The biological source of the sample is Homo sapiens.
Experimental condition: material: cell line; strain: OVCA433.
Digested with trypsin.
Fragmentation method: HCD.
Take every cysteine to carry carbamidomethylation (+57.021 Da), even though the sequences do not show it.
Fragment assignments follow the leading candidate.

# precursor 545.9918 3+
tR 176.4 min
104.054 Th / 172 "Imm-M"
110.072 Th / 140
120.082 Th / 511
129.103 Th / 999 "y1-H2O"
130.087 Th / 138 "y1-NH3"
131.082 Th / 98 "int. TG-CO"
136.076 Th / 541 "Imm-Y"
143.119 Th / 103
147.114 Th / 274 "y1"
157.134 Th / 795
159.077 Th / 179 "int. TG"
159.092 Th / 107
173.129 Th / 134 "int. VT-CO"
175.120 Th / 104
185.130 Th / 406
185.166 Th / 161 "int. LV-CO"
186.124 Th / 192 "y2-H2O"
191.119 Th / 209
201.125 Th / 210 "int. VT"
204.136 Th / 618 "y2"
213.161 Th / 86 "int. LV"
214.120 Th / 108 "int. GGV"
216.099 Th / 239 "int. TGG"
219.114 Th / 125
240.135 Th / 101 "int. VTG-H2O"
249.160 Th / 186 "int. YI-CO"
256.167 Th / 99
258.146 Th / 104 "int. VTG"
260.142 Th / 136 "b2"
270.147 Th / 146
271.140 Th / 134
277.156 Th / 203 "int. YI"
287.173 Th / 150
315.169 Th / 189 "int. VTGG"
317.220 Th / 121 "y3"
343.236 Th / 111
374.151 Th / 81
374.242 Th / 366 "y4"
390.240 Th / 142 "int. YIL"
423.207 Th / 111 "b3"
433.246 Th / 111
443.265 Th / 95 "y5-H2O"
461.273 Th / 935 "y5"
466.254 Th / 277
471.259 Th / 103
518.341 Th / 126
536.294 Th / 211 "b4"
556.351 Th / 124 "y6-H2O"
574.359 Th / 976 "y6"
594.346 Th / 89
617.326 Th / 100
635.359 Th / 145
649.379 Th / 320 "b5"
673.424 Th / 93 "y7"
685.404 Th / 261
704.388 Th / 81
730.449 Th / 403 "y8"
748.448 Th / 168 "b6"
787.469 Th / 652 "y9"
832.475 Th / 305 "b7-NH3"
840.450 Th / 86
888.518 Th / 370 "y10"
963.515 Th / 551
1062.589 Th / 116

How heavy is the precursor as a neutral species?
M = (m/z − 1.00728) × 3 = 1634.954 Da.

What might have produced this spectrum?
- MKYILVTGGVISGIGK (confidence 99%)

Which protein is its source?
CTP synthase 1 (CTPS1, P17812), residues 1 to 16; the same sequence is also encoded elsewhere (other genes: 1).